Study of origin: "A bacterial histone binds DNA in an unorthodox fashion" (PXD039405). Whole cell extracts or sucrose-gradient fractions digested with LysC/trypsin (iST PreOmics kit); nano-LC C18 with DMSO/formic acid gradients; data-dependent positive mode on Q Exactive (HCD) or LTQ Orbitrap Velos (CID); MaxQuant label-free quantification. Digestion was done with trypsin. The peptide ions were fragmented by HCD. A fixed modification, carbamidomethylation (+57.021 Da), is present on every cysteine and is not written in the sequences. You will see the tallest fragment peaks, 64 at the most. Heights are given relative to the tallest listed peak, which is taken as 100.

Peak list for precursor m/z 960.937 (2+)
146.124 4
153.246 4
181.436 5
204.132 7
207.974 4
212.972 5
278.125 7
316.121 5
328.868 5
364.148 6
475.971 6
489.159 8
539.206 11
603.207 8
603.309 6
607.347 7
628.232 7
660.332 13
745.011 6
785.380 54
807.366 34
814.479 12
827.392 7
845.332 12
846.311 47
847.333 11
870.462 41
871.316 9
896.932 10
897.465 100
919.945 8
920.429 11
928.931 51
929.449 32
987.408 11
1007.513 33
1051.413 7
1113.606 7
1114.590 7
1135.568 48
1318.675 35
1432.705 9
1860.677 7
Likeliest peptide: GM(ox)HM(ox)NPVDHPLGGGEGVGK
P(correct): 0.90
Competing matches: none
Formula: C79H125N25O27S2
Share of listed intensity explained: 27%
Bond coverage: 7 of 18
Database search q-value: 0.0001
From protein: Large ribosomal subunit protein uL2 (rplB, Q6MJ17)
Location: 222-240
Neutral mass: 1919.859 Da
Residues the ladder does not order: G1-M4, P6-D8, P10-L11, G13-V17, G18-K19
Assigned peaks: 870.462 -> y(10)+, 1318.675 -> y(14)+, 1007.513 -> y(11)+, 660.332 -> y(8)+, 987.408 -> b(9)-CH4SO+, 539.206 -> b(5)-CH4SO+, 1432.705 -> y(15)+, 603.207 -> b(5)+, 489.159 -> b(4)+, 1051.413 -> b(9)+, 204.132 -> y(2)+, 278.125 -> b(3)-CH4SO+, 603.309 -> y(7)+